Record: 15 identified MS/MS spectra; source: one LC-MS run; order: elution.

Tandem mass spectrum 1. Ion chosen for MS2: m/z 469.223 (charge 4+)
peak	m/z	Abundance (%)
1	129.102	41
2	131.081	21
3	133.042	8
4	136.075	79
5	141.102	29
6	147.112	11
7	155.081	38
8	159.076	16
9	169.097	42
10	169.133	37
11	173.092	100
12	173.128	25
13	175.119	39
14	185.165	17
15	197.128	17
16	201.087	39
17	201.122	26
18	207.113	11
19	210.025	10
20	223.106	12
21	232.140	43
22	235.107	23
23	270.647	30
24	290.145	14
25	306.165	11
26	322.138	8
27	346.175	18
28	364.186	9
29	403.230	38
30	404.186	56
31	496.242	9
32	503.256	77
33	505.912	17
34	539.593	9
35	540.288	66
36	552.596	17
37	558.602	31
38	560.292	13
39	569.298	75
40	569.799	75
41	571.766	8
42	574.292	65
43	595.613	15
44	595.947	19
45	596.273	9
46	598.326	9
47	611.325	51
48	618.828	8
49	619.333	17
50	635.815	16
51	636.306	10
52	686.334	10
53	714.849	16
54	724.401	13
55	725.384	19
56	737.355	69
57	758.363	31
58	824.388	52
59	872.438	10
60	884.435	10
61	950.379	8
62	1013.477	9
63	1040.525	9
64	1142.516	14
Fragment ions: y1 +R = 175.119 | y2 +D = 290.145 | y3 +I = 403.230 | y4 +H = 540.288 | y4^2 = 270.647 | y5 +A = 611.325 | y5^2 = 306.165 | y6 +L = 724.401 | y7 +C[Carbamidomethyl] = 884.435 | y8 +E = 1013.477 | y9 +E = 1142.516 | y9^2 = 571.766 | y10^2 +K = 635.815 | y11^2 +T = 686.334 | y12^2 +G = 714.849 | y13^2 +S = 758.363 | y13^3 = 505.912 | y14^3 +T = 539.593 | y15^3 +G = 558.602 | b2 +AE = 201.087 | a2 = 173.092 | immonium C(cam) = 133.042
Matches:
1. AEGTSGTKEEC[Carbamidomethyl]LAHIDR: 99%

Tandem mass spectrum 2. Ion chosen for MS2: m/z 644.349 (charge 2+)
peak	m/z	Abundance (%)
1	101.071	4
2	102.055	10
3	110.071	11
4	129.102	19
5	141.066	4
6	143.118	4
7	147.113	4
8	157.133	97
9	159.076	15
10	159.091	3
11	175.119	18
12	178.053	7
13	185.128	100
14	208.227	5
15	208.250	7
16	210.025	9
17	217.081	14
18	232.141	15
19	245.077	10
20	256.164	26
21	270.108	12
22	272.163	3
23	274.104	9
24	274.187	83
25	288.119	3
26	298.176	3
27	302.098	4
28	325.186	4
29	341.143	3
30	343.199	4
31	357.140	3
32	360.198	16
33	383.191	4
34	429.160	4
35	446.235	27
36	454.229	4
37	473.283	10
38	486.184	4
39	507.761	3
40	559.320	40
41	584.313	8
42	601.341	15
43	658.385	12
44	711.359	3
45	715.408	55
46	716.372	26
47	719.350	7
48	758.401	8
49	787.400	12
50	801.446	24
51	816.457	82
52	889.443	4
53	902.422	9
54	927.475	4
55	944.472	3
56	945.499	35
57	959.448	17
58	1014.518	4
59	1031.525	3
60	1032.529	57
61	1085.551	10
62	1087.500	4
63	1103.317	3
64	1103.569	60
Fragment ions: y1 +R = 175.119 | y2 +V = 274.187 | y4 +GD = 446.235 | y5 +I = 559.320 | y6 +V = 658.385 | y7 +G = 715.408 | y8 +T = 816.457 | y9 +E = 945.499 | y10 +S = 1032.529 | y11 +A = 1103.569 | b2 +AL = 185.128 | b3 +A = 256.164 | b4 +S = 343.199 | b11 = 1014.518 | y10-H2O^2 = 507.761 | y11-H2O = 1085.551 | b4-H2O = 325.186 | b5-H2O = 454.229 | b8-H2O = 711.359 | a2 = 157.133 | AS-H2O internal = 141.066 | AS internal = 159.076 | SE internal = 217.081 | ASE-H2O internal = 270.108 | ASE internal = 288.119 | immonium E = 102.055
Matches:
1. ALASETGVIGDVR: 99%

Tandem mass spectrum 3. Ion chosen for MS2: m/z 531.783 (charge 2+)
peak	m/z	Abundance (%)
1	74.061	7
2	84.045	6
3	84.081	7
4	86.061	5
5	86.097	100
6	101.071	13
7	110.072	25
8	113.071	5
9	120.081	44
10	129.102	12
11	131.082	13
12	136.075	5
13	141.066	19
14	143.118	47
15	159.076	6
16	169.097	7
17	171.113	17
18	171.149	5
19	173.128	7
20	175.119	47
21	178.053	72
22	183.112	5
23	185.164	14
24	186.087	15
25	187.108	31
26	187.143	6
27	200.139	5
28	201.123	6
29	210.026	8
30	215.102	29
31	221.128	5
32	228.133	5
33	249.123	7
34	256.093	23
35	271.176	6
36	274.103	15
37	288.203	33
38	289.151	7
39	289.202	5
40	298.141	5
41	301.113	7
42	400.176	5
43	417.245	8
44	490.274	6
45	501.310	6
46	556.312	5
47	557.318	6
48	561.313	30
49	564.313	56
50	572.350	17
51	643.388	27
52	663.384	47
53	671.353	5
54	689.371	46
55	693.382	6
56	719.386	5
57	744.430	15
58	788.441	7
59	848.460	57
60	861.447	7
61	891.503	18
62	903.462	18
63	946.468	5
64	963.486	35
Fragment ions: y1 +R = 175.119 | y2 +L = 288.203 | y3 +E = 417.245 | y4 +F = 564.313 | y5 +V = 663.384 | y7 +GQ = 848.460 | y8 +D = 963.486 | b2 +VD = 215.102 | y2-NH3 = 271.176 | y8-NH3 = 946.468 | a2 = 187.108 | GQ internal = 186.087 | QV-CO internal = 200.139 | QV internal = 228.133 | DGQ internal = 301.113 | immonium E-H2O = 84.045 | immonium L/I = 86.097 | immonium Q = 101.071 | immonium F = 120.081
Matches:
1. VDGQVFELR: 99%

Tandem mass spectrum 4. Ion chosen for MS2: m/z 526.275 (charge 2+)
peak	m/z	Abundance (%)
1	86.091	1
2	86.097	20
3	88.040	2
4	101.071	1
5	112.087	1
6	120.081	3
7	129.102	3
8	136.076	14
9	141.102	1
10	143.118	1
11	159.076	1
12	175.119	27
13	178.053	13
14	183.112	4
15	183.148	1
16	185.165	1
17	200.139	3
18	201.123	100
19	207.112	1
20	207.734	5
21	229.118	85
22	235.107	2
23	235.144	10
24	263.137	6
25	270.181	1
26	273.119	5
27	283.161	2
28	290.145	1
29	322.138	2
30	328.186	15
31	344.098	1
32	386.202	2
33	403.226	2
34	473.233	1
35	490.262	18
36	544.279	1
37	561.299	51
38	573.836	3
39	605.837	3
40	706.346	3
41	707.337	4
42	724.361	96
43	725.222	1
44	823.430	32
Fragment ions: y1 +R = 175.119 | y2 +D = 290.145 | y3 +L = 403.226 | y4 +S = 490.262 | y5 +A = 561.299 | y6 +Y = 724.361 | y7 +V = 823.430 | b2 +DL = 229.118 | b3 +V = 328.186 | y2-NH3 = 273.119 | y3-NH3 = 386.202 | y6-H2O = 706.346 | y6-NH3 = 707.337 | b5-H2O = 544.279 | a1 = 88.040 | a2 = 201.123 | AS internal = 159.076 | YA-CO internal = 207.112 | YA internal = 235.107 | VY-CO internal = 235.144 | VY internal = 263.137 | YAS internal = 322.138 | immonium L/I = 86.097 | immonium R-NH3 = 112.087 | immonium Y = 136.076
Matches:
1. DLVYASLDR: 99%

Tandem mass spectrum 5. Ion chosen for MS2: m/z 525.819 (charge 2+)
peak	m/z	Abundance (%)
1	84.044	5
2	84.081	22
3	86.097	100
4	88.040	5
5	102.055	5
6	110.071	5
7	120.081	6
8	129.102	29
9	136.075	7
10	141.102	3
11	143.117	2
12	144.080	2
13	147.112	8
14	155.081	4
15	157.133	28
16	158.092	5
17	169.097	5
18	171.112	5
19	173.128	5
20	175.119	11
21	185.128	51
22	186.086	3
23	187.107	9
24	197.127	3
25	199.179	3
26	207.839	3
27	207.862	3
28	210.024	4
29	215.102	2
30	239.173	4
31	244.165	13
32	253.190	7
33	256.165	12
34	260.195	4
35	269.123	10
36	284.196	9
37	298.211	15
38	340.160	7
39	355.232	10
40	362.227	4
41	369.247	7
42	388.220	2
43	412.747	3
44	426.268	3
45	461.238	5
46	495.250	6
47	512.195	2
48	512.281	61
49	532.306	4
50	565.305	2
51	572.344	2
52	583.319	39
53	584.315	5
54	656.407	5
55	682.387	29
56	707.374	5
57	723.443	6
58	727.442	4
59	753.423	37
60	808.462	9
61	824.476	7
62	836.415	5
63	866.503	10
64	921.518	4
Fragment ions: y1 +K = 147.112 | y2 +P = 244.165 | y5 +PGN = 512.281 | y6 +A = 583.319 | y7 +V = 682.387 | y8 +A = 753.423 | y9 +I = 866.503 | b2 +LA = 185.128 | b3 +I = 298.211 | b4 +A = 369.247 | y1-H2O = 129.102 | y5-NH3 = 495.250 | a2 = 157.133 | AP-CO internal = 141.102 | AV-CO internal = 143.117 | PG internal = 155.081 | AP internal = 169.097 | AV internal = 171.112 | AIA internal = 256.165 | PGN internal = 269.123 | IAV internal = 284.196 | APGN internal = 340.160 | AIAV internal = 355.232 | immonium K-NH3 = 84.081 | immonium L/I = 86.097
Matches:
1. LAIAVAPGNPK: 99%

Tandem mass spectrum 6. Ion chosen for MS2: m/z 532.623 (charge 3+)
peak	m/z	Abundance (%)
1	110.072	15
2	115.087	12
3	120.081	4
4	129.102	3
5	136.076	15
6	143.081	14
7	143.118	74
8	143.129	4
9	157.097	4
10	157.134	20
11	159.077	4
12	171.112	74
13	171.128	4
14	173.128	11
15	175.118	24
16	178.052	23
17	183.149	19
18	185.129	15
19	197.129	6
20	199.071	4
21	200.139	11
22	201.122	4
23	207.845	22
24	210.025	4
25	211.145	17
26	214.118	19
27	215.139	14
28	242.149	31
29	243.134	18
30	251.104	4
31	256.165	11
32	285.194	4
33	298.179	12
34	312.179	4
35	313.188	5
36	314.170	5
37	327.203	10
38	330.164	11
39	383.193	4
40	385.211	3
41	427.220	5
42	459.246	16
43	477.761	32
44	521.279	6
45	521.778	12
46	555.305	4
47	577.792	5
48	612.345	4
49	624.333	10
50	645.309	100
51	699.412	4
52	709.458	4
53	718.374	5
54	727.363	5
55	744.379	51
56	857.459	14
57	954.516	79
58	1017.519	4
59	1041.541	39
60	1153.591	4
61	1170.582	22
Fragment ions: y1 +R = 175.118 | y2 +H = 312.179 | y3 +F = 459.246 | y5 +GE = 645.309 | y6 +V = 744.379 | y7 +L = 857.459 | y8 +P = 954.516 | y8^2 = 477.761 | y9 +S = 1041.541 | y9^2 = 521.279 | y10 +E = 1170.582 | b2 +VA = 171.112 | b3 +A = 242.149 | b4 +A = 313.188 | b6 +LE = 555.305 | y6-NH3 = 727.363 | b7-H2O = 624.333 | a2 = 143.118 | a4 = 285.194 | AA-CO internal = 115.087 | VG-CO internal = 129.102 | AA internal = 143.081 | VG internal = 157.097 | AL-CO internal = 157.134 | PL-CO internal = 183.149 | AL internal = 185.129 | PL internal = 211.145 | AAA internal = 214.118 | LE-CO internal = 215.139 | LE internal = 243.134 | AAL internal = 256.165 | ALE internal = 314.170 | AAAL internal = 327.203 | LES internal = 330.164 | AALE internal = 385.211 | LESP internal = 427.220 | immonium H = 110.072 | immonium F = 120.081
Matches:
1. VAAALESPLVGEFHR: 99%

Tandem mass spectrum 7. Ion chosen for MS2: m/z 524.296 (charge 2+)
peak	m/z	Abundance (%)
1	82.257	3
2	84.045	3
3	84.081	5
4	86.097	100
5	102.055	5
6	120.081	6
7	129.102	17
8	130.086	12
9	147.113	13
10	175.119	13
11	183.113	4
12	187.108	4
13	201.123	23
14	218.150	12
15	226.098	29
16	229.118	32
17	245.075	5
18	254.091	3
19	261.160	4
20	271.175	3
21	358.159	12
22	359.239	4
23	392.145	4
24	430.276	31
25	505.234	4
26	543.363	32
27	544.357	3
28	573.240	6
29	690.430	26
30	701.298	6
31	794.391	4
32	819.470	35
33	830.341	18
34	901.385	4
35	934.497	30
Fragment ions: y1 +R = 175.119 | y3 +AL = 359.239 | y4 +A = 430.276 | y5 +I = 543.363 | y6 +F = 690.430 | y7 +E = 819.470 | y8 +D = 934.497 | b2 +ID = 229.118 | b3 +E = 358.159 | y2-NH3 = 271.175 | a2 = 201.123 | DE internal = 245.075 | FI internal = 261.160 | DEF internal = 392.145 | immonium E-H2O = 84.045 | immonium L/I = 86.097 | immonium E = 102.055 | immonium F = 120.081
Matches:
1. IDEFIAALR: 99%

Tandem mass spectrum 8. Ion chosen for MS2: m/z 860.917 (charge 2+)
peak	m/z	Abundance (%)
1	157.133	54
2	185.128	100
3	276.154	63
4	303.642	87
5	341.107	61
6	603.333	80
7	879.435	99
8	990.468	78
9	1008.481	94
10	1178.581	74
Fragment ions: y2 +EK = 276.154 | y5 +VLD = 603.333 | y7 +FE = 879.435 | y8 +E = 1008.481 | y10 +GL = 1178.581 | b2 +LA = 185.128 | y8-H2O = 990.468 | a2 = 157.133
Matches:
1. LAEDNGLEFEVLDEK: 90%

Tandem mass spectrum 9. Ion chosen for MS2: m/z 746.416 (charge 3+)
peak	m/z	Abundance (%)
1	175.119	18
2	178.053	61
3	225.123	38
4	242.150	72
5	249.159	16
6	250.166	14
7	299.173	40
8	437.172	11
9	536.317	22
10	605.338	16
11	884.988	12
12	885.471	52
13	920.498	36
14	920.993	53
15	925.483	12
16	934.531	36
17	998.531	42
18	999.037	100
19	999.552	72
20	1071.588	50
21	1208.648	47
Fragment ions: y1 +R = 175.119 | y4 +YVV = 536.317 | y8 = 934.531 | y9 +H = 1071.588 | y10 +H = 1208.648 | y15^2 = 884.988 | y16^2 +A = 920.498 | y18^2 +GV = 998.531 | b2 +LQ = 242.150 | b3 +G = 299.173 | b2-NH3 = 225.123 | y16^2+i = 920.993
Matches:
1. LQGVASQVFVHHALVDYVVR: 90%

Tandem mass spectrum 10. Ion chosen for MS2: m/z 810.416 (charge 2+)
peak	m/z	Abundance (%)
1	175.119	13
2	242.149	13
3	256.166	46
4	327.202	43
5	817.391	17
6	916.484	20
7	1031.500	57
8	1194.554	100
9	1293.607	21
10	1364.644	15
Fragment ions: y1 +R = 175.119 | y7 = 817.391 | y8 +V = 916.484 | y9 +D = 1031.500 | y10 +Y = 1194.554 | y11 +V = 1293.607 | y12 +A = 1364.644 | b3 +AAL = 256.166 | b4 +A = 327.202
Matches:
1. AALAVYDVDELGLDR: 99%

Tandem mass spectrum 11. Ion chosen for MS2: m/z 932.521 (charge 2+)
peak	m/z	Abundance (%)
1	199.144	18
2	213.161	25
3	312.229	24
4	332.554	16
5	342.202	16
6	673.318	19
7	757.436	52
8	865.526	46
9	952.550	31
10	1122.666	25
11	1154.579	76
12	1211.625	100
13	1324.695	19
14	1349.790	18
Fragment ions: y7 = 757.436 | y11 = 1154.579 | y12 +G = 1211.625 | y13 +L = 1324.695 | b2 +VV = 199.144 | b3 +L = 312.229 | VL internal = 213.161 | LVE internal = 342.202
Matches:
1. VVLVELGPEGNPPAVAFR: 90%

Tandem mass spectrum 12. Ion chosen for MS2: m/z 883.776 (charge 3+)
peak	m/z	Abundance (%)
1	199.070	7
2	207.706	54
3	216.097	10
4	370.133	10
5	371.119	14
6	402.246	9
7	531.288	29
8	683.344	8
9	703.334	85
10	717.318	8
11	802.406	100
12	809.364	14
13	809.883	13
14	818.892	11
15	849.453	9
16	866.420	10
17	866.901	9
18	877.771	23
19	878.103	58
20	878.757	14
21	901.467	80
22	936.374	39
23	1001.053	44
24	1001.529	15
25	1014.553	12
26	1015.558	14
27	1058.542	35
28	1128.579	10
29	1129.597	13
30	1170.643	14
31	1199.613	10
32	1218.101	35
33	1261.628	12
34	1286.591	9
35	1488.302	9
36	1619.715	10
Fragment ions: y3 +INR = 402.246 | y4 +E = 531.288 | y6 +GD = 703.334 | y7 +V = 802.406 | y8 +V = 901.467 | y9 +I = 1014.553 | y10 +N = 1128.579 | b2 +QS = 216.097 | b2-NH3 = 199.070 | b4-H2O = 370.133 | b4-NH3 = 371.119 | b8-NH3 = 936.374 | b12-NH3 = 1286.591 | b13-NH3^2 = 717.318 | b15-H2O^2 = 809.364 | b16-NH3^2 = 866.420 | prec-H2O^3 = 877.771 | prec-NH3^3 = 878.103 | y9+i = 1015.558
Matches:
1. QSGDFDFRPGPVFANIVVGDEINR: 90%

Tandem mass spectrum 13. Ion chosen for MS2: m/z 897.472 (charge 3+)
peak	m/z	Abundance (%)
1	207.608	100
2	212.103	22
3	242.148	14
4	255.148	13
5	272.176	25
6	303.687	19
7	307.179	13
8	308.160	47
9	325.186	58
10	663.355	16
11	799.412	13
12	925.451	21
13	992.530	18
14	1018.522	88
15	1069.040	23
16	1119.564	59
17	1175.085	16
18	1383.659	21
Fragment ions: y7 = 663.355 | y9 +FD = 925.451 | y13 = 1383.659 | y19^2 = 1018.522 | y20^2 +T = 1069.040 | y21^2 +T = 1119.564 | b2 +NP = 212.103 | b3 +L = 325.186 | y22-NH3^2 = 1175.085 | b3-H2O = 307.179 | b3-NH3 = 308.160 | LQ internal = 242.148
Matches:
1. NPLQTTPLLDTISENKFDAVFGGGR: 90%

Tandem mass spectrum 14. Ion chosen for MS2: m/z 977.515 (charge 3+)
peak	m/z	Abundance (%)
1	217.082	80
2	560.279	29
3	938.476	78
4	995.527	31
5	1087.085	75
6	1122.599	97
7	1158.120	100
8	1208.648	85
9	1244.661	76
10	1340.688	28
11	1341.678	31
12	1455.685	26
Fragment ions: y6 = 560.279 | y15 = 1340.688 | y20^2 = 938.476 | y23^2 +ALL = 1087.085 | y24^2 +A = 1122.599 | y25^2 +A = 1158.120 | y26^2 +T = 1208.648 | b2 +SE = 217.082
Matches:
1. SELNATAAALLGLLHDGPATGGQLVAGAGER: 90%

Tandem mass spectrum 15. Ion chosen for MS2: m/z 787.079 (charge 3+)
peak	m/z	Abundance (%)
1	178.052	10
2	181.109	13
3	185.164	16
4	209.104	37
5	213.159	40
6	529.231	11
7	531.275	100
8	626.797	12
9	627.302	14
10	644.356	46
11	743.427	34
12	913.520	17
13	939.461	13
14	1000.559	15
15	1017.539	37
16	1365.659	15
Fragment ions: y5 = 531.275 | y6 +I = 644.356 | y7 +V = 743.427 | y9 +GL = 913.520 | y10 +S = 1000.559 | b2 +IV = 213.159 | y4-NH3^2 = 209.104 | b9-H2O = 939.461 | a2 = 185.164
Matches:
1. IVVQTSEAEETTASGLVIPDTAK: 90%

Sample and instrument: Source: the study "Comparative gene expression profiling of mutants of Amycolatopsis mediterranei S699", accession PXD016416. Origin (species): Amycolatopsis mediterranei S699. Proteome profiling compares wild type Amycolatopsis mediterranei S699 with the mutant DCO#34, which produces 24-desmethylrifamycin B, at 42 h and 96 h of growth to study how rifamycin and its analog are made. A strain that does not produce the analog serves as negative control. Experimental condition: material: cells. Cleavage enzyme: trypsin. Mass spectrometer: Q Exactive.